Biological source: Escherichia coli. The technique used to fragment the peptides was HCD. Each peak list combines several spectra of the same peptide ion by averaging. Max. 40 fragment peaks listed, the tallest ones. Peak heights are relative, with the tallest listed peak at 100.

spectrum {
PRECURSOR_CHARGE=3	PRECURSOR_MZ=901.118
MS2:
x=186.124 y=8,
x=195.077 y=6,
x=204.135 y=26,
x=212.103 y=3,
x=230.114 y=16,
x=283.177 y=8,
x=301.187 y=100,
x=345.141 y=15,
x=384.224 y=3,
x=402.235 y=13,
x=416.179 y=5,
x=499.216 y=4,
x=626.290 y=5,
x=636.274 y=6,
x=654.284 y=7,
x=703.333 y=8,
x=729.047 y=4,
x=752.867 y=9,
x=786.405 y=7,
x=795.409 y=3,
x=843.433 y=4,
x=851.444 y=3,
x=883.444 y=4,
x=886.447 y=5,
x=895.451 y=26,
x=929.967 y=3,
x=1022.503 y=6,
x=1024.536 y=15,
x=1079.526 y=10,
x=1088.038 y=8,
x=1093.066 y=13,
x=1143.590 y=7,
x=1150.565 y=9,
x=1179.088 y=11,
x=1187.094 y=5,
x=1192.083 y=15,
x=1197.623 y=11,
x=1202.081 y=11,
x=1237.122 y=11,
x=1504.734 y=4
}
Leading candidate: TQDATHGNSLSHRVPGSIGQNQ[Methyl]TPGK, 0.99
Formula: C111H181N39O40
Matched intensity: 84%
Fragment ions:
mz,ion
186.124,y2-H2O
204.135,y2
212.103,b2-H2O
230.114,b2
283.177,y3-H2O
301.187,y3
345.141,b3
384.224,y4-H2O
402.235,y4
416.179,b4
499.216,b5-H2O
626.290,a6
636.274,b6-H2O
654.284,b6
703.333,b13^2
752.867,b14^2
786.405,y7
843.433,y8
895.451,parent-NH3^3
929.967,b18^2
1022.503,b20^2
1024.536,y20^2
1079.526,b21^2
1093.066,y21^2
1143.590,y22^2
1150.565,b22^2
1192.083,b23-H2O^2
1197.623,y12
1504.734,b14